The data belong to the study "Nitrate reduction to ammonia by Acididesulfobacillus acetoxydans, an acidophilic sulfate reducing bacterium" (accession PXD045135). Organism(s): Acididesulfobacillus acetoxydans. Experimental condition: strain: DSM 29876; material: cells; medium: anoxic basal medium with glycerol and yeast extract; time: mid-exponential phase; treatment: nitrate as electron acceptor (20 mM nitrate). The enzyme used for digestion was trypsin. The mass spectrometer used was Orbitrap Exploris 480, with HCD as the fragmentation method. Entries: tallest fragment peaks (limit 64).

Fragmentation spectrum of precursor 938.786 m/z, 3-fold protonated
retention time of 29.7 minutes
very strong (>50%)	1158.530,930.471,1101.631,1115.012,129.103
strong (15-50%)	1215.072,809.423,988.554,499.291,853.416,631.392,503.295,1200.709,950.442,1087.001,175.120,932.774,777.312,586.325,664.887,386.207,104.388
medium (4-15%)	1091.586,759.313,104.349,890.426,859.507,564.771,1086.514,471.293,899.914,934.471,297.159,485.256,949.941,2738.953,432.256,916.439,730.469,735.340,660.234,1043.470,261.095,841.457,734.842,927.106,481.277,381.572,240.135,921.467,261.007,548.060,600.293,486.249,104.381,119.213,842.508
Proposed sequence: AGEKLSGSWTEVTPQDRGWEDFYR
Chance of being right: 90%
PTMs: none
Explained intensity: 37%
Cleavages seen: 8 of 23
Taxon: Acididesulfobacillus acetoxydans
Observed mass: 2813.336 Da
Order not fixed by the main ion series: A1-K4, G7-W9, T10-T13, P14-D16, R17-D21, F22-Y23
Explained peaks:
175.12 → y1
386.21 → b4
471.29 → a5
481.28 → b5-18
485.26 → y3
499.29 → b5
564.77 → y8^2+
586.33 → b6
734.84 → y11^2+
735.34 → y11^2+ isotope
932.77 → precursor-18^3+
949.94 → y15^2+
950.44 → y15^2+ isotope
1115.01 → y18^2+
1158.53 → y19^2+
1215.07 → y20^2+